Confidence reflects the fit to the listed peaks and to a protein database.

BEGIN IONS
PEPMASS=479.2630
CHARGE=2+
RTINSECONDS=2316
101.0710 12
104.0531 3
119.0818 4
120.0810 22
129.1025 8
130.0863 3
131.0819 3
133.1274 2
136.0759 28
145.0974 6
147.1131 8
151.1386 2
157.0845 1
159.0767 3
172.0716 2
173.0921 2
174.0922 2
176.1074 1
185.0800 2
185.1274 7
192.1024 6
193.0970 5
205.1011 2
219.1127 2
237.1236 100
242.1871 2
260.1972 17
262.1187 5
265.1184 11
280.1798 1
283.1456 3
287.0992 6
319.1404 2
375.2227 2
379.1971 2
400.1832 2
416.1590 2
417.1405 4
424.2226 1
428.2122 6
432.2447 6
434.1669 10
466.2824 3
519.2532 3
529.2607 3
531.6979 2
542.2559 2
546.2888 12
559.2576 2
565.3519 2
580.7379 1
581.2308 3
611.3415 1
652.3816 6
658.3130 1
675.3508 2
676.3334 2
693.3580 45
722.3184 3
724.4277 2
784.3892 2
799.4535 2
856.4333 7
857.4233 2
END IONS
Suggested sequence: TGFSVSVEK[Label:2H(4)]
Match probability: 0.85
Also possible: other (0.15)
Modified residues: a SILAC label on K9 | Elemental formula: C42H64[2H]4N10O15 | Theoretical neutral mass: 956.5117 Da | Mass error: -0.2 ppm | Matched intensity: 11% | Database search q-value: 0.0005 | Protein match: Pericentriolar material 1 protein (PCM1, Q15154) | Protein positions: 1226-1234 | Species: Homo sapiens | Neutral mass: 956.511 Da | Order not shown by the fragments: T1-G2, S6-V7
Annotated peaks:
imm. F: 120.0810
a2: 131.0819
y1-H2O: 133.1274
y1: 151.1386
b2: 159.0767
y2: 280.1798
y4: 466.2824
y5: 565.3519
y6: 652.3816
y7: 799.4535

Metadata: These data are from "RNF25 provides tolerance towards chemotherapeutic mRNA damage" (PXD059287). Organism of origin: Homo sapiens. The study asks how cells tolerate RNA damage caused by the chemotherapeutic nucleoside analogue azacytidine, and identifies RNF25 as a resistance factor and GCN1/GCN2 as mediators of the integrated stress response. Triple-SILAC-labelled HAP1 cells of different genotypes (control AAVS, RNF25, GCN1 or GCN2 knockout) were treated with cytidine or azacytidine for 4 hours. Labels were pooled, and ubiquitylome (diGly) and phosphoproteome enrichments were analysed. SILAC HAP1 lysates (RIPA, 500 mM NaCl, sonication) pooled 1:1:1, acetone precipitated, trypsin digested; diGly antibody or TiO2 enrichment, SCX fractionation, StageTips; nanoLC C18 55 cm, DDA top15 HCD on Orbitrap. Sample details: strain: HAP1; material: cells; dose: 5 µM; time: 4 hours; extract: diGly (ubiquitin remnant) peptide enrichment. Proteins were cut into peptides with trypsin. The instrument was Q Exactive Plus, and the fragmentation method was HCD.